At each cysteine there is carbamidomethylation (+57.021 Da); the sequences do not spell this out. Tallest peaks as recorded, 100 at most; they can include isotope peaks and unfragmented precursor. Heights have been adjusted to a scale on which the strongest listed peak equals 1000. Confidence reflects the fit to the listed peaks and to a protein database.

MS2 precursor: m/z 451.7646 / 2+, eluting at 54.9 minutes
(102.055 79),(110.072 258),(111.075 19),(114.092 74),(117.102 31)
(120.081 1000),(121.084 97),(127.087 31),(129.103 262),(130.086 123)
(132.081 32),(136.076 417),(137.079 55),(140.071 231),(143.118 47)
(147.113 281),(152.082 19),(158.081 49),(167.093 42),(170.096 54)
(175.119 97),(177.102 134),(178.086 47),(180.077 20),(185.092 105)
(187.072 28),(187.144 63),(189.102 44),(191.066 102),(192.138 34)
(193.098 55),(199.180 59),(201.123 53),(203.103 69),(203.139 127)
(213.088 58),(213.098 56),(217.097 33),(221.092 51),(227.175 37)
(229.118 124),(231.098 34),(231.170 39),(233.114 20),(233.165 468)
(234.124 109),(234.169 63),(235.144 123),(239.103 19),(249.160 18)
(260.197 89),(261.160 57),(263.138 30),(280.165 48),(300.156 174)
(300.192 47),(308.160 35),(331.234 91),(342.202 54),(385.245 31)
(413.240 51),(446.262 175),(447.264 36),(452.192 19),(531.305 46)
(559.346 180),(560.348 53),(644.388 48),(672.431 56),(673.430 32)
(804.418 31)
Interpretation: ETLLDAIK
Posterior probability: 98%
Chemical formula: C40H71N9O14 | Share of listed intensity explained: 24% | Cleavages seen: 6 of 7 | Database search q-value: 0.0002 | Neutral mass: 901.515 Da | Residues whose order the peaks leave open: E1-T2
What each peak is:
102.06 a1
129.10 y1-H2O
130.09 y1-NH3
147.11 y1
203.10 a2
213.09 b2-H2O
231.10 b2
260.20 y2
331.23 y3
446.26 y4
447.26 y4 M+1
559.35 y5
560.35 y5 M+1
672.43 y6
673.43 y6 M+1

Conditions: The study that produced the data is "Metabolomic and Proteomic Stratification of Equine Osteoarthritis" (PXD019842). The sample material stems from Equus caballus. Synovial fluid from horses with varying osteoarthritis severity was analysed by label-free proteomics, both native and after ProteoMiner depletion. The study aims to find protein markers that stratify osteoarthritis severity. Recorded for this sample: material: synovial fluid; extract: ProteoMiner depleted. Digestion was done with trypsin. Recorded on Q Exactive.